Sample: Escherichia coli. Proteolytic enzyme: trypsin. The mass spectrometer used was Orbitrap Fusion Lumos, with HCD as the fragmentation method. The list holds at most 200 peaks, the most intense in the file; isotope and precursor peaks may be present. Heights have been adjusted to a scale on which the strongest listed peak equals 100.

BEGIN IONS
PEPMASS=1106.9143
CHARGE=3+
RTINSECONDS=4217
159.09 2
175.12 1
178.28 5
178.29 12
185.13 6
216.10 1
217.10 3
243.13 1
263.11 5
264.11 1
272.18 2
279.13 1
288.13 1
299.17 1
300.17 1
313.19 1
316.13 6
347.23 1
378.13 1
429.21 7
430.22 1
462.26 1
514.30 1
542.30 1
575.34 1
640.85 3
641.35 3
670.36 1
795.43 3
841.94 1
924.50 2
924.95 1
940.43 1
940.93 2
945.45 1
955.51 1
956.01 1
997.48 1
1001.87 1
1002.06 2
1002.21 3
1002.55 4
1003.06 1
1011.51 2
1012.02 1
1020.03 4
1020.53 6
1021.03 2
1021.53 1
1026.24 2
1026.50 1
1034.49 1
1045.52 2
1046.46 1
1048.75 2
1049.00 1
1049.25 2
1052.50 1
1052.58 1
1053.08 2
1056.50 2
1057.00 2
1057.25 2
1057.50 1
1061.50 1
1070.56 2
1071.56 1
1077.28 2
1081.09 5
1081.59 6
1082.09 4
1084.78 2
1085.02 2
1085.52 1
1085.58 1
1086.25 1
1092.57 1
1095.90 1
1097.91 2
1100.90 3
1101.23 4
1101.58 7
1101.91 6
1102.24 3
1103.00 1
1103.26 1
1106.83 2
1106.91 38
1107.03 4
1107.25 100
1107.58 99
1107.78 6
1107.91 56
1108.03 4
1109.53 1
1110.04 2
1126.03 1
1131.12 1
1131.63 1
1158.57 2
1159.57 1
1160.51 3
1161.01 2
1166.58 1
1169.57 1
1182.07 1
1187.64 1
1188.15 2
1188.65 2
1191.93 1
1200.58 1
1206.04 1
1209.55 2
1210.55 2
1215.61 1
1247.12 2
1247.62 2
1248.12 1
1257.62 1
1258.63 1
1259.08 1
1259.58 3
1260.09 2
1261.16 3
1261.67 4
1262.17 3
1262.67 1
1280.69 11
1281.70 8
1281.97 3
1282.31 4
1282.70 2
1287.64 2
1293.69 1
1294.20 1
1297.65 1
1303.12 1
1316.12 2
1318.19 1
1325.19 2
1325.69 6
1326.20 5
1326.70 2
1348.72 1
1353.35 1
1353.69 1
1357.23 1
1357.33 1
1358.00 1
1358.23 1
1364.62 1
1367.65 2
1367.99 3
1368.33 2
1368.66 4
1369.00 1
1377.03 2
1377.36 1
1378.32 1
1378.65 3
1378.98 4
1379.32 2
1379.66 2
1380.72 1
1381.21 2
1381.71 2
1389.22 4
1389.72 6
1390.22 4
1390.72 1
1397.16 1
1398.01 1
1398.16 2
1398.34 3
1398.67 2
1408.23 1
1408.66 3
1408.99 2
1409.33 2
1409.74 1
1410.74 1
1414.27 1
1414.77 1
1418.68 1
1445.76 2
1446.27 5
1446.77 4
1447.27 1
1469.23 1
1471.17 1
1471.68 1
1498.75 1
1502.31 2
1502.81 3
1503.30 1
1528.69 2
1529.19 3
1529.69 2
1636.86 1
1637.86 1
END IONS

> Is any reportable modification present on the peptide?
Yes. On the peptide: oxidation on M7.

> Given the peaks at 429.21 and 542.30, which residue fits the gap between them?
Gap of 113.09 observed, consistent with residue mass 113.08 for leucine or isoleucine (L/I).

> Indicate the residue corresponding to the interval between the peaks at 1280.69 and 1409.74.
With a residue mass of 129.04, glutamate (E) matches the gap of 129.05.

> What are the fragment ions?
159.09 -> imm. W; 288.13 -> a_2; 316.13 -> b_2; 347.23 -> y_3; 429.21 -> b_3; 430.22 -> b_3 isotope; 462.26 -> y_4; 514.30 -> a_4; 542.30 -> b_4; 575.34 -> y_5; 640.85 -> y_11^2+; 641.35 -> y_11^2+ isotope; 670.36 -> b_5; 795.43 -> y_7; 841.94 -> b_14^2+; 945.45 -> b_7; 955.51 -> b_16^2+; 956.01 -> b_16^2+ isotope; 1001.87 -> y_26^3+; 1002.06 -> y_17^2+; 1002.21 -> y_26^3+ isotope; 1002.55 -> y_26^3+ 2nd isotope; 1011.51 -> b_17-NH3^2+; 1012.02 -> b_17-NH3^2+ isotope; 1020.03 -> b_17^2+; 1020.53 -> b_17^2+ isotope; 1021.03 -> b_17^2+ 2nd isotope; 1021.53 -> b_17^2+ 3rd isotope; 1052.58 -> y_18^2+; 1053.08 -> y_18^2+ isotope; 1070.56 -> y_9; 1071.56 -> y_9 isotope; 1081.09 -> y_19^2+; 1081.59 -> y_19^2+ isotope; 1082.09 -> y_19^2+ 2nd isotope; 1085.58 -> precursor-CH4SO^3+; 1106.91 -> precursor^3+; 1107.25 -> precursor^3+ isotope; 1107.58 -> precursor^3+ 2nd isotope; 1107.91 -> precursor^3+ 3rd isotope; 1158.57 -> b_9; 1159.57 -> b_9 isotope; 1187.64 -> y_21^2+; 1188.15 -> y_21^2+ isotope; 1188.65 -> y_21^2+ 2nd isotope; 1261.16 -> y_22^2+; 1261.67 -> y_22^2+ isotope; 1262.17 -> y_22^2+ 2nd isotope; 1262.67 -> y_22^2+ 3rd isotope; 1280.69 -> y_11; 1281.70 -> y_11 isotope; 1282.70 -> y_11 2nd isotope; 1325.19 -> y_23^2+; 1325.69 -> y_23^2+ isotope; 1326.20 -> y_23^2+ 2nd isotope; 1326.70 -> y_23^2+ 3rd isotope; 1357.23 -> y_24-CH4SO^2+; 1380.72 -> y_24-NH3^2+; 1381.21 -> y_24-NH3^2+ isotope; 1381.71 -> y_24-NH3^2+ 2nd isotope; 1389.22 -> y_24^2+; 1389.72 -> y_24^2+ isotope; 1390.22 -> y_24^2+ 2nd isotope; 1390.72 -> y_24^2+ 3rd isotope; 1409.74 -> y_12; 1410.74 -> y_12 isotope; 1445.76 -> y_25^2+; 1446.27 -> y_25^2+ isotope; 1446.77 -> y_25^2+ 2nd isotope; 1447.27 -> y_25^2+ 3rd isotope; 1502.31 -> y_26^2+; 1502.81 -> y_26^2+ isotope; 1503.30 -> y_26^2+ 2nd isotope; 1636.86 -> y_14; 1637.86 -> y_14 isotope

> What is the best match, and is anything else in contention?
WELLQQM[+15.9949]NVGTRPINLEPIFQGYIDSLK, 0.99